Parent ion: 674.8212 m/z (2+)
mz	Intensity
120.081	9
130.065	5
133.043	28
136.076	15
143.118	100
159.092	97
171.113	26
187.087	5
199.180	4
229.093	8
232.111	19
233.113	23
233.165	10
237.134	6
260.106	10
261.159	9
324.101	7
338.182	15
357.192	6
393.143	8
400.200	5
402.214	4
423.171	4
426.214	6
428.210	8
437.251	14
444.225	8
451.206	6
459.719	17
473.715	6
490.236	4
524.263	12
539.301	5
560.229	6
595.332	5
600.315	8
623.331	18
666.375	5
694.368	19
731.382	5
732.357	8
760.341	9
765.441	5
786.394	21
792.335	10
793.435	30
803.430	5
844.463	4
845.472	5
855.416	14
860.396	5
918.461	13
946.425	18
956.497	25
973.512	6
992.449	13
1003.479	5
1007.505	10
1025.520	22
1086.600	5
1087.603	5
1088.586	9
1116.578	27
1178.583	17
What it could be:
- GIWSIHVYC(+57.02)VD: almost certain, 99%
Molecular formula: C62H89N15O17S; Precursor error: -0.2 ppm; Share of listed intensity explained: 61%; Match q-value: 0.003; From protein: UDP-N-acetylhexosamine pyrophosphorylase (UAP1, Q16222); Protein's organism: Homo sapiens; Measured neutral mass: 1347.628 Da; Specificity: one end was not made by the enzyme
Peaks accounted for:
143.118  a(2)
159.092  imm. W
793.435  b(7)
133.043  imm. C(cam)
171.113  b(2)
956.497  b(8)
233.113  y(2)
232.111  internal C(+57.02)V-CO
694.368  b(6)
136.076  imm. Y
338.182  internal SIH
437.251  internal SIHV
992.449  y(8)
524.263  internal WSIH
260.106  internal C(+57.02)V
792.335  y(6)
444.225  b(4)
393.143  y(3)
324.101  internal YC(+57.02)
357.192  b(3)
237.134  internal HV
426.214  b(4)-H2O
560.229  internal HVYC(+57.02)
765.441  a(7)
539.301  b(5)-H2O
666.375  a(6)
400.200  internal HVY
423.171  internal VYC(+57.02)

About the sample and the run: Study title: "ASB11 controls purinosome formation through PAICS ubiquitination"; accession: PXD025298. The origin of the sample is Homo sapiens. Conditions of this sample: material: kidney cells; treatment: proteasome inhibitor MG132; dose: 1 mM; time: 16 hours; medium: SILAC DMEM with 10% dialyzed fetal bovine serum; extract: K-ε-GG ubiquitin remnant peptide enrichment; method: SILAC (heavy Arg10/Lys6 vs light), Orbitrap Elite; silac mix: ASB11 overexpression (heavy) vs empty vector (light). The peptides come from proteins digested with trypsin. Note that fragmentation was by HCD.